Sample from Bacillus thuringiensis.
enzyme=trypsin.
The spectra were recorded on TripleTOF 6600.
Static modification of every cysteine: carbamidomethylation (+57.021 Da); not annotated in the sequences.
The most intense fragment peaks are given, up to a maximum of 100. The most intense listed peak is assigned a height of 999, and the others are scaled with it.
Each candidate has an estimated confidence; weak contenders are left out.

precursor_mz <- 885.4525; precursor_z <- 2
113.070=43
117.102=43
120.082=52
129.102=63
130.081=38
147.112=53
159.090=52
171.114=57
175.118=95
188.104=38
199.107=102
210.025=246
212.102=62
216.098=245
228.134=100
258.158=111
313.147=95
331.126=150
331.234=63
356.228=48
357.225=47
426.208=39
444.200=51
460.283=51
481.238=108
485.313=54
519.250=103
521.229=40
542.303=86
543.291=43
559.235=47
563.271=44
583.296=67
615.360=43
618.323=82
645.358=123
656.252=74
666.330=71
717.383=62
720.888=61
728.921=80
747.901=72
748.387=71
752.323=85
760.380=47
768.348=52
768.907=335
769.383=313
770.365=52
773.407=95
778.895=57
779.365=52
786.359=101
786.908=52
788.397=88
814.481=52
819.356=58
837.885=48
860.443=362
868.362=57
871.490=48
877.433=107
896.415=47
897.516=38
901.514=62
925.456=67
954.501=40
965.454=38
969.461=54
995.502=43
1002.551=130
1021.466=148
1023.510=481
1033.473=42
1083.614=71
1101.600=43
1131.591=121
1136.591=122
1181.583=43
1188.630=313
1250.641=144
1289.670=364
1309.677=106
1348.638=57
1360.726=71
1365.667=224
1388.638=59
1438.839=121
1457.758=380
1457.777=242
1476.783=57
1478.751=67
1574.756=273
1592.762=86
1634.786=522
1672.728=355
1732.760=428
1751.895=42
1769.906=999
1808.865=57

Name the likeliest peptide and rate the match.
TPNPATGETLAVVSEAGR
Match probability: 99%

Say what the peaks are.
a2 at 171.114, y1 at 175.118, b2 at 199.107, b3 at 313.147, b5 at 481.238, y5 at 519.250, y6 at 618.323, y7 at 717.383, b8 at 768.348, y9 at 901.514, b10-NH3 at 965.454, y10 at 1002.551, y11 at 1131.591, y12 at 1188.630, y13 at 1289.670, y14 at 1360.726, y15 at 1457.758

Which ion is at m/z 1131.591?
Peak m/z 1131.591 -> y11: the last 11 residues (ETLAVVSEAGR), charge 1+.

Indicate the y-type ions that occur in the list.
y1, y5, y6, y7, y9, y10, y11, y12, y13, y14 and y15.

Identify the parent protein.
Aldehyde dehydrogenase DhaS (dhaS, A0A0B5NKF8), residues 39 to 56; the same sequence is also encoded elsewhere (other genes: 9).